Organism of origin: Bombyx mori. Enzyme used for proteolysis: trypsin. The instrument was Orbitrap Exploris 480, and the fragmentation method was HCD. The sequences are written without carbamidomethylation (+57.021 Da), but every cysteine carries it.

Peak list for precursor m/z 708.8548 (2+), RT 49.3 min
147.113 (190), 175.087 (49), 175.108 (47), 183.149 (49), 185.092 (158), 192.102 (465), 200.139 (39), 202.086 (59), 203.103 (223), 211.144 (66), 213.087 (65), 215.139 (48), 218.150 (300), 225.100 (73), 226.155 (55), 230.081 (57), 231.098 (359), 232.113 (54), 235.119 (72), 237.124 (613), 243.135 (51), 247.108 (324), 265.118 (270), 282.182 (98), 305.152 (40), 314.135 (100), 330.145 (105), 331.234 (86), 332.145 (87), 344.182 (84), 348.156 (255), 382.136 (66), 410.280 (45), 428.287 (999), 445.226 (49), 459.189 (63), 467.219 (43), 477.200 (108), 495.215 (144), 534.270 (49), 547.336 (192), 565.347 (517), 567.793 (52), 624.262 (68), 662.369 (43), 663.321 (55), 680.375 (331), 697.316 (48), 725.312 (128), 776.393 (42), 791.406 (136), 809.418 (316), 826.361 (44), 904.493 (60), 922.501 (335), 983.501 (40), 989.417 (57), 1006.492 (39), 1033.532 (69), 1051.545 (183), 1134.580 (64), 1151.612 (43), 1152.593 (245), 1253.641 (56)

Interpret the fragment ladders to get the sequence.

Precursor m/z = 708.8548, charge = 2+, neutral mass = 1415.695 Da.

y-ion ladder, read starting at the C-terminus, from H2O plus a proton (19.018):
y1 147.113: +128.095 = K
y2 218.150: +71.037 = A
y3 331.234: +113.084 = L/I
y4 428.287: +97.053 = P
y5 565.347: +137.060 = H
y6 680.375: +115.028 = possibly D
y7 809.418: +129.043 = E
y8 922.501: +113.083 = L/I
y9 1051.545: +129.044 = E
y10 1152.593: +101.048 = T
y11 1253.641: +101.048 = T
Interval from the last y ion to the full peptide (MH+): 163.06 = Y

b ions in order from the N-terminus, measured from a proton (1.007):
b2 265.118: +264.111 = a gap that may be T + Y (this step gives no order)
b4 495.215: +230.097 = a gap that may be E + T, or M + V (this step gives no order)
b 989.417: +494.202 = a gap of unknown composition

These singly charged ions give only part of the sequence: YTTELE[gap 115.028]HPLAK. Mass does not tell L from I, so L stands for either.

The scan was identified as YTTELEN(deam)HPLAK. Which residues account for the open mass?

115.028 Da is N(deam), whose residues add up to 115.027.
The whole peptide comes to 1415.693 Da, against 1415.695 measured.

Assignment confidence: 99%
Peaks accounted for:
y1 147.113
y2 218.150
y3 331.234
y4 428.287
y5 565.347
y6 680.375
y7 809.418
y8 922.501
y9 1051.545
y10 1152.593
y11 1253.641
b2 265.118
b4 495.215
b8 989.417
y2-H2O 200.139
y4-H2O 410.280
y7-H2O 791.406
y8-H2O 904.493
y9-H2O 1033.532
y10-H2O 1134.580
y10-H2O²⁺ 567.793
b2-H2O 247.108
b3-H2O 348.156
b4-H2O 477.200
a2 237.124
int(TT-CO) 175.108
int(PL-CO) 183.149
int(TT-H2O) 185.092
int(TT) 203.103
int(PL) 211.144
int(TE-H2O) 213.087
int(EL-CO) 215.139
int(TE) 231.098
int(HP) 235.119
int(EL) 243.135
int(PLA) 282.182
int(TTE-H2O) 314.135
int(TTE) 332.145
int(TEL) 344.182
int(EN(deam)H) 382.136